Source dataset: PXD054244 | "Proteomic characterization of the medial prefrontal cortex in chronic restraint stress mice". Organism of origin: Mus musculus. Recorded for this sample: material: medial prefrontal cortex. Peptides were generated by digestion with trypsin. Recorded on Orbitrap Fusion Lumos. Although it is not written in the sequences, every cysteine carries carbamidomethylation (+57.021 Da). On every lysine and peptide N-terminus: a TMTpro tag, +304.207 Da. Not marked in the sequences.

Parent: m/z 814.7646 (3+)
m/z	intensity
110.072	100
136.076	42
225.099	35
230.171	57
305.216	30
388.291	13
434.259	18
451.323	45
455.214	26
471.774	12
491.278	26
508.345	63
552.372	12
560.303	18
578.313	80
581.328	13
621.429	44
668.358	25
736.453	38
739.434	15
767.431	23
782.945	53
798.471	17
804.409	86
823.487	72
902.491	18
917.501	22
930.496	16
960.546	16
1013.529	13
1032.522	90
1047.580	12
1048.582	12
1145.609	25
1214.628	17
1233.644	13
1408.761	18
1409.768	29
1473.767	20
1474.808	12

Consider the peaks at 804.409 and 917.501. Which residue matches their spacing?
Here the gap is 113.092, a match for leucine or isoleucine (L/I) with its residue mass of 113.084.

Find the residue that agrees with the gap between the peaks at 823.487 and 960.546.
The gap equals 137.059 and corresponds to histidine (H), which has a residue mass of 137.059.

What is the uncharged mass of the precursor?
Taking the proton mass 1.00728 off the m/z and then multiplying by 3 gives 2441.272 Da.

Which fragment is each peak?
y1 451.32, y2 508.35, y3 621.43, y4 736.45, y5 823.49, y6 960.55, y7 1047.58, b2 491.28, b3 578.31, b5 804.41, b6 917.50, b7 1032.52, b8 1145.61, y6-H2O²⁺ 471.77, b3-H2O 560.30, b9-H2O 1214.63, internal-SH 225.10, internal-PELD 455.21, imm. H 110.07, imm. Y 136.08, intact tag 305.22, y7+i 1048.58

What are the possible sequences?
GESPELDLSYSHSDLGK
Confidence in the match: almost certain, 99%

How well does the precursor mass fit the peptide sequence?
The error is +6.1 ppm, given a calculated m/z of 814.7597.

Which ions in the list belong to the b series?
b2, b3, b5, b6, b7 and b8.